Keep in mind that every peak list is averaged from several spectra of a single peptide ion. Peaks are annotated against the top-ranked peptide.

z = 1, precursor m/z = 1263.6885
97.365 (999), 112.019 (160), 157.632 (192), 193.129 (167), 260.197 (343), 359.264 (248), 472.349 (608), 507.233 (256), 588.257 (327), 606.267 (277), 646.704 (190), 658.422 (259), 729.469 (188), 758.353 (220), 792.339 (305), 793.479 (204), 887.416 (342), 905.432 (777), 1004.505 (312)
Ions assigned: 260.20 y2 +LK, 359.26 y3 +V, 472.35 y4 +L, 658.42 y5 +W, 729.47 y6 +A, 606.27 b6, 792.34 b7 +W, 905.43 b8 +L, 1004.51 b9 +V, 588.26 b6-H2O, 887.42 b8-H2O
Sequences that fit:
1. FGSGWAWLVLK - 99%
PTMs: none; Molecular formula: C64H90N14O13; Theoretical neutral mass: 1262.6812 Da; Share of listed intensity explained: 63%; Backbone bonds with an ion: 5 of 10; From protein: Superoxide dismutase [Mn] (sodA, P00448); Stretches of unproven order: F1-W5, L10-K11

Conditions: Sample organism: Escherichia coli. Fragmentation technique: HCD.